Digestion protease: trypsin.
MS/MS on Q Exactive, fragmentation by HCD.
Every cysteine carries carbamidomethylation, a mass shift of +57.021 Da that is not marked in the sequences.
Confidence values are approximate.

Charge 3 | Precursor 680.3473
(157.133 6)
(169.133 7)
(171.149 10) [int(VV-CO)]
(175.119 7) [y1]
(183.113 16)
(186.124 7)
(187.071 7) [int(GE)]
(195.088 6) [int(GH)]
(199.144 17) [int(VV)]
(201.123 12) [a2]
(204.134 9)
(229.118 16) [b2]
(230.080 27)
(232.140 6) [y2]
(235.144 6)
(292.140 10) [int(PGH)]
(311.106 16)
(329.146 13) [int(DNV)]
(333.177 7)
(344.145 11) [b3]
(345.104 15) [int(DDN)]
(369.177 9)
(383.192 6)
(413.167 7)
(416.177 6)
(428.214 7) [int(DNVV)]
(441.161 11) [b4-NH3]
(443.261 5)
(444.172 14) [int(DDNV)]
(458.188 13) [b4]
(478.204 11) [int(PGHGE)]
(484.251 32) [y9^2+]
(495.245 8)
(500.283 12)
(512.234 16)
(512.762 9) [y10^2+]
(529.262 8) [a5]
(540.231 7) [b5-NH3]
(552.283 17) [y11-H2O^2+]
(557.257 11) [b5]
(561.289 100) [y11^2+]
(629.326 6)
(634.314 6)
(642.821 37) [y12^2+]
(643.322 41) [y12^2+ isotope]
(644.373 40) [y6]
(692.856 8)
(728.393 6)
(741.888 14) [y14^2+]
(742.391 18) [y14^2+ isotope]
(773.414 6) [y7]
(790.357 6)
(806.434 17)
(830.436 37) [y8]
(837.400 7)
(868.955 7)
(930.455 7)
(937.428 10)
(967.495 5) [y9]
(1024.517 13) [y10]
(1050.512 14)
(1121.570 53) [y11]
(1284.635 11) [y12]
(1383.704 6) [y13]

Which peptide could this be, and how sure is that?
* LDDNVVVYPGHGEPTTIGR	confident, 99%

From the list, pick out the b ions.
b2, b3, b4 and b5.

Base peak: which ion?
The annotation at m/z 561.289 is y11^2+, which stands for the last 11 residues (PGHGEPTTIGR), charge 2+.